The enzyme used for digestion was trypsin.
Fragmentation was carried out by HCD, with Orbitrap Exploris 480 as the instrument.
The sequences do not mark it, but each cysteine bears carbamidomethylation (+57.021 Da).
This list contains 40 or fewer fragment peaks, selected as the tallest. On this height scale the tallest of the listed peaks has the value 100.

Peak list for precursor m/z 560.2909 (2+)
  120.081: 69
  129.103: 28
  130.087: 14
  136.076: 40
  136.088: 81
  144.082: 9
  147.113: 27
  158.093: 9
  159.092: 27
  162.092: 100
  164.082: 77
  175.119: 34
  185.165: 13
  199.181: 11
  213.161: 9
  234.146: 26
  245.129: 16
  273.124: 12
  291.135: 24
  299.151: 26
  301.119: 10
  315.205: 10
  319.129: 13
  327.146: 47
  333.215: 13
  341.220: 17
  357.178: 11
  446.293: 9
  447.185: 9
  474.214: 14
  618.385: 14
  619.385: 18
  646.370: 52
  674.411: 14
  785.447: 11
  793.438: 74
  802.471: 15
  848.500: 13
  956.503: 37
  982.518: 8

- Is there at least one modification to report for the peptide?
  Yes. Modification(s): an acetaldehyde adduct on the N-terminus.

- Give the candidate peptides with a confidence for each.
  {"(+26)-HYFPVQFR": "85%"}

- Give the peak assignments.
  - 120.081: Imm-F
- 136.076: Imm-Y
- 136.088: a1
- 158.093: y1-NH3
- 164.082: b1
- 175.119: y1
- 245.129: internal FP
- 299.151: a2
- 327.146: b2
- 474.214: b3
- 646.370: y5
- 793.438: y6
- 956.503: y7

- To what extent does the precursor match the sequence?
  The deviation from the calculated m/z of 560.2904 is +1.0 ppm.

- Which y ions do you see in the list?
  y1, y5, y6 and y7.